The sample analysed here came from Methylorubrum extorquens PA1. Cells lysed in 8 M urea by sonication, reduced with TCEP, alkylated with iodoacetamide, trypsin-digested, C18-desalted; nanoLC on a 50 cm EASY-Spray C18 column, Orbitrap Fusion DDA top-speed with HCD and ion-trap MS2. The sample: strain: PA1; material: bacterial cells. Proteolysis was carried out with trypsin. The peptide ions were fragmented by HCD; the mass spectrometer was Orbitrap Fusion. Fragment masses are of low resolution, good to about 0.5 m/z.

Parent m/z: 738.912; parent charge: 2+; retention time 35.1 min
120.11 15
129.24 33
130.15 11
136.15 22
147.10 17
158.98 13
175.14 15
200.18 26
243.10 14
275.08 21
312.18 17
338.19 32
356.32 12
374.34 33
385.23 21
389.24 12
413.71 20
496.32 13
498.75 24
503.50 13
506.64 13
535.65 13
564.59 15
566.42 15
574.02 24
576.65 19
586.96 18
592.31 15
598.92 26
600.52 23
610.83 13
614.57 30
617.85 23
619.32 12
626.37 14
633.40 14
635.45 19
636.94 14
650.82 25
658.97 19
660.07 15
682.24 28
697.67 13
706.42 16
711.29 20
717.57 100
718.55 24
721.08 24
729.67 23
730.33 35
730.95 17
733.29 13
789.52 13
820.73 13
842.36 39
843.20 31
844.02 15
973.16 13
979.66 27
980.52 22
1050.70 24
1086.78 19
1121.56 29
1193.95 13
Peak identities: 129.24 y1-H2O, 147.10 y1, 200.18 y2-H2O, 243.10 b2, 275.08 y3, 338.19 b3-H2O, 356.32 b3, 374.34 y4, 503.50 y5, 635.45 b6, 682.24 y13²⁺, 730.33 precursor-H2O²⁺, 842.36 y8, 979.66 y9, 1050.70 y10, 1121.56 y11
Proposed sequence: (carb)-AKLAAHPIEEVGAK (favoured, 75%); alternatively AK(carb)LAAHPIEEVGAK (outside chance, 10%)
Neutral mass: 1475.809 Da